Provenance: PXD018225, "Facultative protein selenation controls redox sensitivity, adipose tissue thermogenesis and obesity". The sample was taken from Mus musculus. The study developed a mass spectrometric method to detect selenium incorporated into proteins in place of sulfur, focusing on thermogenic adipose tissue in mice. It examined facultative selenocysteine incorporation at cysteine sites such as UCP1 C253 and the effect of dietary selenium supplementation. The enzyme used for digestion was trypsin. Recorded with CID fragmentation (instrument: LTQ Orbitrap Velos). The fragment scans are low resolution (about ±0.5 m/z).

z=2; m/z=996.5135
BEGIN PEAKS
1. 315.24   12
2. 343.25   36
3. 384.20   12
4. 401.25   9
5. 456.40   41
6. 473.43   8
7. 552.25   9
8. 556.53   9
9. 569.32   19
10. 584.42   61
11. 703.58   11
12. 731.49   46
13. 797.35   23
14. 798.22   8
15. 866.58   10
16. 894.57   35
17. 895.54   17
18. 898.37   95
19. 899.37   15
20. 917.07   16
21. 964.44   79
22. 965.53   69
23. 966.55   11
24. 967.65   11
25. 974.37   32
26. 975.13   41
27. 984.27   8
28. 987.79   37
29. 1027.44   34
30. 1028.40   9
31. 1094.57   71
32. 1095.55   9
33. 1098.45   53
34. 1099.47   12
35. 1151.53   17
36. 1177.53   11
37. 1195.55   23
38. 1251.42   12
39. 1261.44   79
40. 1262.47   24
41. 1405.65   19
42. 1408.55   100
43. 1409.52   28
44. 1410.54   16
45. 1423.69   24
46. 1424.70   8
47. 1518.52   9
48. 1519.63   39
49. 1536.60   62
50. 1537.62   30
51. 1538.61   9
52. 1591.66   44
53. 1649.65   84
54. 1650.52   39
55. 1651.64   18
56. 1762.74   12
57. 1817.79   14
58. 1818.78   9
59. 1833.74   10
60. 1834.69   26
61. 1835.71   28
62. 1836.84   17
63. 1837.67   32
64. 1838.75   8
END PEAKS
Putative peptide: [TMT6plex]-LLQFYAETC[Nethylmaleimide]PAPER
Posterior probability: 0.99
Lower-ranked matches: none close
PTMs: a TMT 6/10/11-plex tag on the N-terminus and N-ethylmaleimide on C9 | Monoisotopic mass: 1991.0025 Da | Error: +5.0 ppm | Matched intensity: 71% | Bond coverage: 11 of 13 | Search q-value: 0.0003 | Protein match: Unconventional myosin-Ic (Myo1c, Q9WTI7) | Observed mass: 1991.012 Da | Order not fixed by the main ion series: P10-A11, P12-E13
Ions assigned:
1408.55 y11
898.37 y7
1649.65 y13
1261.44 y10
1094.57 b7
1536.60 y12
584.42 b3
1098.45 y9
731.49 b4
1591.66 b11
456.40 b2
1650.52 y13 iso1
987.79 parent-18^2+
343.25 b1
894.57 b5
1027.44 y8
1537.62 y12 iso1
1409.52 y11 iso1
1423.69 b9
1262.47 y10 iso1
797.35 y6
1195.55 b8
1405.65 b9-18
569.32 y5
895.54 b5 iso1
899.37 y7 iso1
1817.79 b13
1099.47 y9 iso1
384.20 y3-17
315.24 a1
703.58 a4
1177.53 b8-18
866.58 a5
1818.78 b13 iso1
556.53 a3
1028.40 y8 iso1
552.25 y5-17
401.25 y3
1095.55 b7 iso1
1424.70 b9 iso1
798.22 y6 iso1